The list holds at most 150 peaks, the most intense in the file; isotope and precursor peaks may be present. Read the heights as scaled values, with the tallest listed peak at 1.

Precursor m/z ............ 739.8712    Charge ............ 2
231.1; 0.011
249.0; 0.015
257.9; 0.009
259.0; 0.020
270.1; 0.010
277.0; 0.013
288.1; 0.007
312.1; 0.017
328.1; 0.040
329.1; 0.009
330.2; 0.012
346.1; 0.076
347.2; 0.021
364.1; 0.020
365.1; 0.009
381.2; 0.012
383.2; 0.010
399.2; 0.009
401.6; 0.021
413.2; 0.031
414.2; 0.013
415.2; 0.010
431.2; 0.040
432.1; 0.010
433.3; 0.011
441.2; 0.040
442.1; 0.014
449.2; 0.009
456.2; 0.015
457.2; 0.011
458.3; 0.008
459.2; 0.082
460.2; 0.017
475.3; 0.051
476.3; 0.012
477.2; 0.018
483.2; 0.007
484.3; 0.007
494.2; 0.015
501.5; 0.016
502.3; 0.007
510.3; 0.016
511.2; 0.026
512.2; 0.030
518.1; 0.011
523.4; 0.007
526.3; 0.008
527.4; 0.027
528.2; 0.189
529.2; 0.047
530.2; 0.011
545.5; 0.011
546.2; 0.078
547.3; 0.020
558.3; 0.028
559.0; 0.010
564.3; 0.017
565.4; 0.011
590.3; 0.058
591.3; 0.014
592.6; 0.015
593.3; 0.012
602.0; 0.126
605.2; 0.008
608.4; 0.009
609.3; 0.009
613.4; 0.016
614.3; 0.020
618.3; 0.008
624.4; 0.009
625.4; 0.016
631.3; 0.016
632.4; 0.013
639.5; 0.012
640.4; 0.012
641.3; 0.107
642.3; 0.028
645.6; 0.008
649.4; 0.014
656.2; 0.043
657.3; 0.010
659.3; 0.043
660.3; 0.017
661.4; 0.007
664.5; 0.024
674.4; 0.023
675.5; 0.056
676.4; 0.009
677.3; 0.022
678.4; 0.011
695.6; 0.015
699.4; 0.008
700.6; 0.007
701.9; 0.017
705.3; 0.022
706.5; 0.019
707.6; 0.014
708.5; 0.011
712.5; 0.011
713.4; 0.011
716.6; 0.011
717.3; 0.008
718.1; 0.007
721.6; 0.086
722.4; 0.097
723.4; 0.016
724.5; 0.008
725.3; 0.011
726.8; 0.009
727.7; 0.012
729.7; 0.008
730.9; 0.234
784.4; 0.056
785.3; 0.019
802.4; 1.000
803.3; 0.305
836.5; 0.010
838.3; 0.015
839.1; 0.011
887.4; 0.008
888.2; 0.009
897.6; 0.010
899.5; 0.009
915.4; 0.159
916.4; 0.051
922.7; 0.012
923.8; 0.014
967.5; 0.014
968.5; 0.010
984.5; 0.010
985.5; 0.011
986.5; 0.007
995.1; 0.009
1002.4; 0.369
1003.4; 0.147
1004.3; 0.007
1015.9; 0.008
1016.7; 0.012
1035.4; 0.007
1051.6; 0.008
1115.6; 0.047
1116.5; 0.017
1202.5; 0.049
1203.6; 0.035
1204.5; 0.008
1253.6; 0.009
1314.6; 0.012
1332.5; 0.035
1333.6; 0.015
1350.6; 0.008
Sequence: EFSISIPDDKAEK
Reliability: 0.99
Modified residues: none | Formula: C65H103N15O24 | Monoisotopic mass: 1477.7300 Da | Backbone bonds with an ion: 12 of 12
Assigned peaks: 259.0 (b2-H2O), 346.1 (b3-H2O), 347.2 (y3), 364.1 (b3), 459.2 (b4-H2O), 460.2 (b4-H2O iso1), 475.3 (y4), 476.3 (y4 iso1), 546.2 (b5-H2O), 590.3 (y5), 591.3 (y5 iso1), 602.0 (y11(2+)), 659.3 (b6-H2O), 660.3 (b6-H2O iso1), 675.5 (y12(2+)), 677.3 (b6), 678.4 (b6 iso1), 705.3 (y6), 730.9 (prec-H2O(2+)), 784.4 (y7-H2O), 785.3 (y7-H2O iso1), 802.4 (y7), 803.3 (y7 iso1), 915.4 (y8), 916.4 (y8 iso1), 1002.4 (y9), 1003.4 (y9 iso1), 1202.5 (y11), 1203.6 (b11), 1204.5 (b11 iso1), 1332.5 (b12), 1333.6 (b12 iso1)

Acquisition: Digestion: trypsin. Instrument: LTQ Orbitrap Velos; fragmentation: CID. Expect fragment mass errors of up to 0.5 m/z.